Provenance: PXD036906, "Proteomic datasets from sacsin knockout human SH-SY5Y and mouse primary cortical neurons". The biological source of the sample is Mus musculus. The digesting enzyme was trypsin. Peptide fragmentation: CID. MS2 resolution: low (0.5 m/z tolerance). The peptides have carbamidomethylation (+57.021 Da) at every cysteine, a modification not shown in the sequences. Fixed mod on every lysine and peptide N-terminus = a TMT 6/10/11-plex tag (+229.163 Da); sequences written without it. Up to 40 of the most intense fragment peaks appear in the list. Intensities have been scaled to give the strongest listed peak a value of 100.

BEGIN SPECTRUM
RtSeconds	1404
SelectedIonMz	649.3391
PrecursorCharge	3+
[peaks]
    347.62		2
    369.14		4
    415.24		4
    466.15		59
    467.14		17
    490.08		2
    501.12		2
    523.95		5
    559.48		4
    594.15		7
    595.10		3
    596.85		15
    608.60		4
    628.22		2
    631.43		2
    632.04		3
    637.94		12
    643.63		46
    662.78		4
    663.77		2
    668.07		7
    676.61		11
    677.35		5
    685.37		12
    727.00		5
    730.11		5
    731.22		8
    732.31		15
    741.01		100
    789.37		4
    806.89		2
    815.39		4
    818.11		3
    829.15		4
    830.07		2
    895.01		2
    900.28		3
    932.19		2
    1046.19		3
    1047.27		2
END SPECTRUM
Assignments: 369.14 y3 +PPR | 466.15 y4 +P | 594.15 y5 +Q | 731.22 y6 +H | 932.19 y8 +NS | 815.39 y15^2 | 501.12 b3 +SPS | 730.11 b5 +TQ | 900.28 b7 +VA | 676.61 b11^2 | 741.01 b12^2 +Q | 789.37 b13^2 +P | 732.31 b12-NH3^2 or b12-H2O^2 | 467.14 y4 isotope | 595.10 y5 isotope
Possible peptides:
* SPSTQVANNSHQPPPR (firm, 99%)
Modifications: only the fixed ones; Calculated monoisotopic mass: 1944.9969 Da; Cleavages seen: 9 of 15; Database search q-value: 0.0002; Protein's organism: Mus musculus; Measured neutral mass: 1944.995 Da